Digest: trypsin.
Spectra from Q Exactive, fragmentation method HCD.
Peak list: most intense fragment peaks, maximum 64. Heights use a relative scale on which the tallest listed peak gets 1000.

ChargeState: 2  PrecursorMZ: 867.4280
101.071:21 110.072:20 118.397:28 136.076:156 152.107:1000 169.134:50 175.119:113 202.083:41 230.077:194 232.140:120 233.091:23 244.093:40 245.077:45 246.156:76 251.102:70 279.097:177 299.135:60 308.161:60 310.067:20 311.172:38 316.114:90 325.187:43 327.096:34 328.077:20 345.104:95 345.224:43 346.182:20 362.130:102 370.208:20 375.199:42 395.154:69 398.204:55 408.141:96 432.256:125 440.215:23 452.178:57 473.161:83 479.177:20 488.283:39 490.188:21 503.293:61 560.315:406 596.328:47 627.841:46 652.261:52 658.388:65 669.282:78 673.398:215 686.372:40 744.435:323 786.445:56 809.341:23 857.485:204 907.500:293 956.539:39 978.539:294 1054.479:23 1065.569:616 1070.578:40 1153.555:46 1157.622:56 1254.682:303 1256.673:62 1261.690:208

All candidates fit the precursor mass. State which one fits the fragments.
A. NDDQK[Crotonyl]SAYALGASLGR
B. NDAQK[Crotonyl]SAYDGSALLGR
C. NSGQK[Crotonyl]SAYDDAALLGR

A = NDDQK[Crotonyl]SAYALGASLGR.

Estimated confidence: 99%
Fragment ions: y1 (175.12), y2 (232.14), y3 (345.22), y4 (432.26), y5 (503.29), y6 (560.32), y7 (673.40), y8 (744.44), y9 (907.50), y10 (978.54), y11 (1065.57), y12 (1261.69), b2 (230.08), b3 (345.10), b4 (473.16), b5 (669.28), y13-H2O++ (686.37), b3-H2O (327.10), b3-NH3 (328.08), b5-NH3 (652.26), b7-H2O (809.34), a2 (202.08), internal-DQ (244.09), internal-QK[Crotonyl] (325.19), internal-DQK[Crotonyl] (440.22), Q immonium (101.07), Y immonium (136.08)